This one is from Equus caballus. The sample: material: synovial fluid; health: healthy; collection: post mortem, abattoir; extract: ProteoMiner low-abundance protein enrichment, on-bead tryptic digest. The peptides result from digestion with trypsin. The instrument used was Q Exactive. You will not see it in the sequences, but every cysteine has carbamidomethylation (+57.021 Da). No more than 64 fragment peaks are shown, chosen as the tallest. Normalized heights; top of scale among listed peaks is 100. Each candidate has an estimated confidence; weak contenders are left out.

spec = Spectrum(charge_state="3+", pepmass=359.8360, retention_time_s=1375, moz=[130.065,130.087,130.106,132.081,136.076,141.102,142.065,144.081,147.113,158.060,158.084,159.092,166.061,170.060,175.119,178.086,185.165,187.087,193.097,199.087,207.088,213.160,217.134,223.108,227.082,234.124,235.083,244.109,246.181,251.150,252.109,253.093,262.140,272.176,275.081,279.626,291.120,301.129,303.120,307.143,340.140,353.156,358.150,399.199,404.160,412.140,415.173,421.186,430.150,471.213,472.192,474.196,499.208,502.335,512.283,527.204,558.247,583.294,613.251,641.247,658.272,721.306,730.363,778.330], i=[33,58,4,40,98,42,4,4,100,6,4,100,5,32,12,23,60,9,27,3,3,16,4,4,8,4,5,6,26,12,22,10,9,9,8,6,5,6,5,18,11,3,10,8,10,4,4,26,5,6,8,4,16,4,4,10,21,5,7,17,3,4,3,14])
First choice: LWGYHNCK
Confidence: high
Elemental formula: C49H68N14O12S; Monoisotopic mass: 1076.4862 Da; Mass error: -0.0 ppm; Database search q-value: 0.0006; Taxon: Equus caballus; Observed mass: 1076.486 Da
Assignments:
- 147.11: y1
- 307.14: y2
- 421.19: y3
- 558.25: y4
- 279.63: y4 2+
- 721.31: y5
- 778.33: y6
- 130.09: y1-NH3
- 404.16: y3-NH3
- 474.20: y7-NH3 2+
- 272.18: a2
- 244.11: internal WG
- 252.11: internal HN
- 275.08: internal NC
- 301.13: internal YH
- 358.15: internal GYH
- 412.14: internal HNC
- 415.17: internal YHN
- 472.19: internal GYHN
- 136.08: imm(Y)
- 159.09: imm(W)